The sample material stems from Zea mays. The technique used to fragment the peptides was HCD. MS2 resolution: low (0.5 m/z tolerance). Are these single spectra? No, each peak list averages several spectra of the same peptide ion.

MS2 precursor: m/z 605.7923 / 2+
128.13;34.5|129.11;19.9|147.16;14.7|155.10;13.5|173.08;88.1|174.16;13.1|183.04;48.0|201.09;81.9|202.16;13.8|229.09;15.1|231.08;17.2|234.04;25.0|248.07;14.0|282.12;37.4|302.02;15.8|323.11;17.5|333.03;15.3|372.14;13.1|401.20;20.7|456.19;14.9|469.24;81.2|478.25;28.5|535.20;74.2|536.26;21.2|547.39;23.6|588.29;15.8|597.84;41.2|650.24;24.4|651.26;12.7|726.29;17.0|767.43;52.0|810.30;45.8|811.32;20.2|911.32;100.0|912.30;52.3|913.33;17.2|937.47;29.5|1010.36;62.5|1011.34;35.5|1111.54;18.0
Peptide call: VTVTC[+57.0215]DGPFSK, 0.99
Chemical formula: C52H83N13O18S
Theoretical neutral mass: 1209.5700 Da
Backbone bonds with an ion: 9 of 10
Residues whose order the peaks leave open: P8-F9
Assignments: 147.16 -> y1, 173.08 -> a2, 183.04 -> b2-H2O, 201.09 -> b2, 234.04 -> y2, 282.12 -> b3-H2O, 401.20 -> b4, 456.19 -> y8^2+, 478.25 -> y4, 535.20 -> y5, 536.26 -> y5 M+1, 547.39 -> y10-H2O^2+, 650.24 -> y6, 651.26 -> y6 M+1, 810.30 -> y7, 811.32 -> y7 M+1, 911.32 -> y8, 912.30 -> y8 M+1, 1010.36 -> y9, 1011.34 -> y9 M+1, 1111.54 -> y10